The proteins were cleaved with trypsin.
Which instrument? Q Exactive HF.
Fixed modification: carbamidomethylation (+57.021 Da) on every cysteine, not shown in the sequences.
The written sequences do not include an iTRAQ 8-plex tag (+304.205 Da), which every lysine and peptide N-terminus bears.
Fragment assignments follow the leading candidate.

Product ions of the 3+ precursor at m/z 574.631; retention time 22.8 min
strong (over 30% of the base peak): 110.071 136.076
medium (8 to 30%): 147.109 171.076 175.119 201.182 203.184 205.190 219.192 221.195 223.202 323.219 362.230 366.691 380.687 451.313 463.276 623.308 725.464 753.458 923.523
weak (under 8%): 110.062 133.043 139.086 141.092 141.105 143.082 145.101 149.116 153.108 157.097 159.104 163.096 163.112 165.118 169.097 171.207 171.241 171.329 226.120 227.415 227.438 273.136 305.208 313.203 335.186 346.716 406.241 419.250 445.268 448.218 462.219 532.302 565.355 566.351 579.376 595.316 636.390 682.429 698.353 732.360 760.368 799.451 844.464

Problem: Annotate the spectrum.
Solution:
* 451.313 = y1 +K
* 565.355 = y2 +N
* 636.390 = y3 +A
* 799.451 = y4 +Y
* 362.230 = b1 +G
* 463.276 = b2 +T
* 623.308 = b3 +C
* 760.368 = b4 +H
* 380.687 = b4 2+
* 462.219 = b5 2+ +Y
* 445.268 = b2-H2O
* 595.316 = a3
* 110.071 = immonium H
* 133.043 = immonium C(cam)
* 136.076 = immonium Y
* 305.208 = tag ion

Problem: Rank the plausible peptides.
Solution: GTCHYYANK
Posterior probability: 0.99

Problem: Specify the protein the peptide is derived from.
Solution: Collagen IV NC1 domain-containing protein (A0A8C2P3Z8), residues 1662 to 1670 (other genes whose proteins hold it: 1).

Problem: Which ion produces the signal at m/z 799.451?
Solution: m/z 799.451 represents y4, namely the last 4 residues (YANK), charge 1+.

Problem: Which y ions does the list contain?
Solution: y1, y2, y3 and y4.

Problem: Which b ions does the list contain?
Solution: b1, b2, b3, b4 and b5.